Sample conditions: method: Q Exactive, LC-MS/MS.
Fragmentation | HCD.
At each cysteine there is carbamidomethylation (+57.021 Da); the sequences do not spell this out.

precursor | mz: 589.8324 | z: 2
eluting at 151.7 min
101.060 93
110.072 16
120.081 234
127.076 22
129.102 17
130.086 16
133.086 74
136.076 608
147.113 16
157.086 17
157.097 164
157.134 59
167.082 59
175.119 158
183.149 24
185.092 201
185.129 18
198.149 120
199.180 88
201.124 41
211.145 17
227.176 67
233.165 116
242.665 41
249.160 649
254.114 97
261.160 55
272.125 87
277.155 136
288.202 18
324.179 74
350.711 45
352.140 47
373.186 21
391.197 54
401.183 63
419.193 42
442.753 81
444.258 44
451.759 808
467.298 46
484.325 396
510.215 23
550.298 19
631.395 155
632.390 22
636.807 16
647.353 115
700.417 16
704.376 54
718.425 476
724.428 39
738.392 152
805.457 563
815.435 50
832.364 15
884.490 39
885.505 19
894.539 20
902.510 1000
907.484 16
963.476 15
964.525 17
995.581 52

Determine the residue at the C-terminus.
Arginine, R.

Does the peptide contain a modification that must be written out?
Nope.

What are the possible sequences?
YLPSSFPVLR (0.99)

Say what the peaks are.
  120.081 imm F
  136.076 imm Y
  157.097 internal-PS-CO
  167.082 internal-PS-H2O
  175.119 y(1)
  183.149 internal-LP-CO
  185.092 internal-PS
  211.145 internal-LP
  249.160 a(2)
  254.114 internal-PSS-H2O
  272.125 internal-PSS
  277.155 b(2)
  288.202 y(2)
  350.711 y(6)-H2O^2+
  419.193 internal-PSSF
  442.753 y(8)-H2O^2+
  451.759 y(8)^2+
  467.298 y(4)-NH3
  484.325 y(4)
  631.395 y(5)
  700.417 y(6)-H2O
  718.425 y(6)
  805.457 y(7)
  902.510 y(8)

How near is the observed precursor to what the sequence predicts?
The theoretical value, m/z 589.8320, yields a relative error of +0.6 ppm.

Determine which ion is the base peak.
You are looking at y(8) at m/z 902.510, which corresponds to the last 8 residues (PSSFPVLR), charge 1+.

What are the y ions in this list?
y1, y2, y4, y5, y6, y7 and y8.